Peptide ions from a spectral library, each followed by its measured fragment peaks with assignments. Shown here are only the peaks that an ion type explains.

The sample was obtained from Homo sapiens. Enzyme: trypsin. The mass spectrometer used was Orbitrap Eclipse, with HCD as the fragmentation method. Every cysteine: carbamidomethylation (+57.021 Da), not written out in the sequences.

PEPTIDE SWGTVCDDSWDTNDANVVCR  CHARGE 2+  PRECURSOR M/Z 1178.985
159.0912 913 immonium W
175.1189 349 y1
313.1287 211 b3-H2O
318.1237 183 y2-NH3
327.1462 155 internal WGT-H2O
331.1400 115 b3
335.1514 654 y2
345.1557 111 internal WGT
434.2207 808 y3
533.2902 287 y4
647.3345 360 y5
718.3725 906 y6
833.4022 277 y7
947.4456 417 y8
1048.4957 913 y9
1163.5199 999 y10
1170.4805 117 precursor-NH3^2
1349.5999 503 y11
1436.6353 650 y12
1551.6653 303 y13
1666.6829 343 y14
Conf.: firm

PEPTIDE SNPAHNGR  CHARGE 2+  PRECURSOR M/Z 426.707
175.1177 251 y1
202.0806 411 b2
242.1228 216 y4^2
326.1698 999 y6^2
346.1829 275 y3
483.2444 648 y4
554.2739 371 y5
651.3312 874 y6
Conf.: firm